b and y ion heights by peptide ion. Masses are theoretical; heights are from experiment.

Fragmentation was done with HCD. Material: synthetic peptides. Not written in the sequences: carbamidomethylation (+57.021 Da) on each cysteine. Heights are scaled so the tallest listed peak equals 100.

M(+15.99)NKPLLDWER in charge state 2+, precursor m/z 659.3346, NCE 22
[175.119, 6%] y1
[262.086, 23%] b2
[304.162, 1%] y2
[390.181, 27%] b3
[464.748, 6%] y7++
[490.241, 27%] y3
[528.795, 14%] y8++
[585.817, 2%] y9++
[600.317, 3%] b5
[605.268, 7%] y4
[713.401, 3%] b6
[718.352, 6%] y5
[828.428, 18%] b7
[831.436, 3%] y6
[928.489, 100%] y7
[1014.508, 1%] b8
[1056.584, 6%] y8
[1143.550, 4%] b9
[1170.627, 2%] y9

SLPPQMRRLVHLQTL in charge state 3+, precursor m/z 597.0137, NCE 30
[132.102, 16%] y1
[201.123, 13%] b2
[233.150, 12%] y2
[483.769, 2%] b8++
[540.311, 7%] b9++
[658.374, 12%] b11++
[714.916, 12%] b12++
[746.432, 17%] y12++
[778.946, 15%] b13++
[794.959, 100%] y13++
[829.470, 6%] b14++

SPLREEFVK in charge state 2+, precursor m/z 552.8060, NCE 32
[147.113, 60%] y1
[185.092, 3%] b2
[246.181, 20%] y2
[292.164, 1%] b5++
[298.176, 1%] b3
[356.685, 14%] b6++
[393.250, 8%] y3
[430.219, 11%] b7++
[454.277, 5%] b4
[460.764, 1%] y7++
[479.753, 2%] b8++
[509.290, 11%] y8++
[522.292, 4%] y4
[583.320, 6%] b5
[651.335, 2%] y5
[712.362, 55%] b6
[807.436, 3%] y6
[859.431, 100%] b7
[920.520, 5%] y7
[958.499, 59%] b8
[1017.573, 1%] y8

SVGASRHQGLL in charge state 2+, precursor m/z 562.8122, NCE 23
[132.102, 1%] y1
[187.108, 13%] b2
[244.129, 6%] b3
[245.186, 2%] y2
[302.207, 2%] y3
[315.166, 3%] b4
[402.198, 1%] b5
[405.733, 1%] y7++
[412.212, 27%] b8++
[430.266, 9%] y4
[440.723, 27%] b9++
[441.251, 5%] y8++
[469.762, 68%] y9++
[497.265, 100%] b10++
[519.296, 6%] y10++
[558.299, 6%] b6
[567.325, 5%] y5
[695.358, 20%] b7
[723.426, 3%] y6
[810.458, 8%] y7
[823.417, 6%] b8
[880.438, 2%] b9
[881.495, 2%] y8
[938.517, 32%] y9
[993.522, 1%] b10

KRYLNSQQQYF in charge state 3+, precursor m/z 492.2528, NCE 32
[166.086, 100%] y1
[285.203, 4%] b2
[329.150, 16%] y2
[381.716, 6%] b6++
[445.746, 23%] b7++
[509.775, 42%] b8++
[561.351, 6%] b4
[573.804, 21%] b9++
[675.394, 12%] b5
[762.426, 5%] b6
[890.484, 18%] b7
[1018.543, 13%] b8

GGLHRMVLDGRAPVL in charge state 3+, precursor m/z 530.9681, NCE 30
[115.050, 2%] b2
[132.102, 61%] y1
[228.134, 6%] b3
[231.170, 3%] y2
[261.151, 19%] b5++
[326.671, 46%] b6++
[365.193, 7%] b4
[376.205, 86%] b7++
[432.747, 30%] b8++
[490.261, 19%] b9++
[521.294, 9%] b5
[596.822, 8%] b11++
[612.383, 41%] y6
[613.856, 31%] y11++
[632.341, 36%] b12++
[652.335, 16%] b6
[680.867, 8%] b13++
[682.385, 100%] y12++
[727.410, 77%] y7
[730.401, 75%] b14++
[738.927, 7%] y13++
[751.403, 18%] b7
[840.494, 51%] y8
[979.514, 4%] b9

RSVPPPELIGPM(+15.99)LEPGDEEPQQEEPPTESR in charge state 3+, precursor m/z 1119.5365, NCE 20
[175.119, 3%] y1
[244.140, 3%] b2
[262.151, 7%] y2
[343.209, 56%] b3
[391.194, 4%] y3
[440.262, 5%] b4
[589.294, 5%] y5
[645.847, 7%] b12++
[649.305, 50%] y11++
[686.347, 100%] y6
[702.389, 9%] b13++
[713.826, 4%] y12++
[763.410, 7%] b7
[766.911, 49%] b14++
[815.389, 17%] y7
[843.948, 3%] b16++
[876.494, 12%] b8
[901.461, 8%] b17++
[912.898, 93%] y16++
[944.432, 9%] y8
[965.983, 4%] b18++
[977.419, 6%] y17++
[989.578, 44%] b9
[1030.504, 22%] b19++
[1046.599, 16%] b10
[1072.491, 8%] y9
[1143.060, 5%] b21++
[1156.005, 14%] y20++
[1184.516, 21%] y21++
[1207.089, 6%] b22++
[1241.058, 4%] y22++
[1271.610, 13%] b23++
[1290.688, 4%] b12
[1297.600, 32%] y23++
[1297.602, 32%] y11
[1336.131, 50%] b24++
[1384.658, 4%] b25++
[1403.771, 3%] b13
[1426.645, 5%] y12
[1483.708, 3%] b27++
[1507.700, 27%] y27++
[1532.814, 40%] b14
[1555.687, 3%] y13
[1824.788, 22%] y16

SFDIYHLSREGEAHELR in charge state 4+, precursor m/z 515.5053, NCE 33
[175.119, 12%] y1
[235.108, 21%] b2
[271.140, 2%] y7+++
[277.656, 7%] y4++
[288.203, 20%] y2
[313.174, 9%] y5++
[350.135, 18%] b3
[395.199, 3%] y10+++
[406.206, 2%] y7++
[417.246, 8%] y3
[432.893, 3%] y11+++
[478.580, 55%] y12+++
[532.934, 56%] y13+++
[554.305, 5%] y4
[560.283, 2%] b9++
[570.629, 21%] y14+++
[592.294, 22%] y10++
[608.971, 100%] y15+++
[625.342, 5%] y5
[648.836, 51%] y11++
[657.994, 10%] y16+++
[717.366, 45%] y12++
[798.898, 32%] y13++
[811.406, 4%] y7
[855.440, 3%] y14++

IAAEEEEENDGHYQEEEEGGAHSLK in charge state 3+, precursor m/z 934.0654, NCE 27
[185.128, 69%] b2
[256.166, 28%] b3
[347.229, 15%] y3
[385.208, 12%] b4
[643.293, 8%] b6
[669.368, 21%] y7
[798.410, 13%] y8
[835.874, 30%] y15++
[893.387, 17%] y16++
[927.453, 11%] y9
[950.409, 24%] y17++
[1014.930, 38%] y18++
[1015.421, 29%] b9
[1056.496, 14%] y10
[1079.451, 56%] y19++
[1143.973, 76%] y20++
[1208.494, 64%] y21++
[1273.015, 45%] y22++
[1308.534, 100%] y23++
[1344.052, 54%] y24++
[1476.660, 16%] y13

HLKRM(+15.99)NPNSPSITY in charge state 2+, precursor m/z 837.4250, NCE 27
[182.081, 3%] y1
[251.150, 39%] b2
[283.129, 18%] y2
[379.245, 5%] b3
[396.213, 3%] y3
[504.264, 3%] b8++
[535.346, 4%] b4
[547.780, 19%] b9++
[580.298, 39%] y5
[596.306, 12%] b10++
[639.822, 48%] b11++
[667.330, 9%] y6
[696.364, 100%] b12++
[712.354, 9%] y12++
[746.888, 81%] b13++
[768.896, 13%] y13++
[796.425, 32%] b6
[878.425, 14%] y8
[1007.520, 14%] b8
[1094.552, 23%] b9
[1295.605, 5%] y11
[1391.721, 4%] b12
[1423.700, 7%] y12

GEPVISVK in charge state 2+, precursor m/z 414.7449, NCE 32
[147.113, 27%] y1
[187.071, 38%] b2
[246.181, 12%] y2
[321.713, 100%] y6++
[333.213, 41%] y3
[446.297, 78%] y4
[545.366, 45%] y5
[642.419, 90%] y6
[682.377, 1%] b7